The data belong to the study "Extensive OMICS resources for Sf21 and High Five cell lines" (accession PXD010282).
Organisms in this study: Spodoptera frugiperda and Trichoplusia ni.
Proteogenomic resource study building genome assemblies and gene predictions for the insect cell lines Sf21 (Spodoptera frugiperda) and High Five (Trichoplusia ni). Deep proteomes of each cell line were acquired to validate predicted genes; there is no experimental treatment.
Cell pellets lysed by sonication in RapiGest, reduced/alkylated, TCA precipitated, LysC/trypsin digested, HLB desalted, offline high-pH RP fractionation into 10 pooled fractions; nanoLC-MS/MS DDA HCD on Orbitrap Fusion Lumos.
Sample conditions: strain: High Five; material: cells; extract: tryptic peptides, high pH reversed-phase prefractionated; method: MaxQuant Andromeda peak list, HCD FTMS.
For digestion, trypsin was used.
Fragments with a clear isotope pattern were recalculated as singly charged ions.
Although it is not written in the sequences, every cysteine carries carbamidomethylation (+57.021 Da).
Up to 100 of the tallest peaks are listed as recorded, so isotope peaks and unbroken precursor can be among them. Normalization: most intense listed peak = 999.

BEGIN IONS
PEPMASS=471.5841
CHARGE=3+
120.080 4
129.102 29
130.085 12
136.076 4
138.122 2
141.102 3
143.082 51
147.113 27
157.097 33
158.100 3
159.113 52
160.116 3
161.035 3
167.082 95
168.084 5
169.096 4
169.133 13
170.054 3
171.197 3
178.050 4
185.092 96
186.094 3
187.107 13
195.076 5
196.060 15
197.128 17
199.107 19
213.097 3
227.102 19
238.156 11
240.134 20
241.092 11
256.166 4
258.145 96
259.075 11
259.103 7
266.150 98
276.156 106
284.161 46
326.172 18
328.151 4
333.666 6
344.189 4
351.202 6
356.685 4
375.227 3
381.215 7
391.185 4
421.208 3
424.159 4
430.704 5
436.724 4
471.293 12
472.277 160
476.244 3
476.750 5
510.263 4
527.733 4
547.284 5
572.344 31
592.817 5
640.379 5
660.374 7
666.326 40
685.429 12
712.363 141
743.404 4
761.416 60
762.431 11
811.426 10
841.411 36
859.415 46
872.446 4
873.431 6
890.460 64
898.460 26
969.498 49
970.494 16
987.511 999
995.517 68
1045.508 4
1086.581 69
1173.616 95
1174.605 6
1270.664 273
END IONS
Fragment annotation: 129.102 [y1-H2O+]; 130.085 [y1-NH3+]; 141.102 [internal AP-CO]; 143.082 [b2+]; 147.113 [y1+]; 157.097 [internal PS-CO]; 158.100 [internal PS-CO iso1]; 159.113 [internal SV-CO]; 160.116 [internal SV-CO iso1]; 167.082 [internal PS-H2O]; 168.084 [internal PS-H2O iso1]; 169.096 [internal AP]; 169.133 [internal VP-CO]; 185.092 [internal PS]; 186.094 [internal PS iso1]; 187.107 [internal SV]; 197.128 [internal VP]; 199.107 [internal PE-CO]; 227.102 [internal PE]; 240.134 [b3+]; 258.145 [y2-H2O+]; 266.150 [internal PSV-H2O]; 276.156 [y2+]; 284.161 [internal PSV]; 326.172 [internal VPE]; 328.151 [internal PET]; 381.215 [y6++]; 391.185 [y3+]; 436.724 [y7-H2O++]; 547.284 [y4+]; 660.374 [y5+]; 712.363 [internal PETIRD]; 743.404 [y6-H2O+]; 761.416 [y6+]; 872.446 [y7-H2O+]; 873.431 [y7-NH3+]; 890.460 [y7+]; 969.498 [y8-H2O+]; 970.494 [y8-H2O+ iso1]; 987.511 [y8+]; 1086.581 [y9+]; 1173.616 [y10+]; 1270.664 [y11+]
Putative IDs: {"AAPSVPETIRDEK": "near certain, 99%"}
Modifications: none
Theoretical neutral mass: 1411.7307 Da
Precursor error: -0.2 ppm
Bond coverage: 11 of 12
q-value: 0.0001
Protein match: Arf-GAP with coiled-coil, ANK repeat and PH domain-containing protein 2 (LOC113498610, A0A7E5W1I1)
Measured neutral mass: 1411.730 Da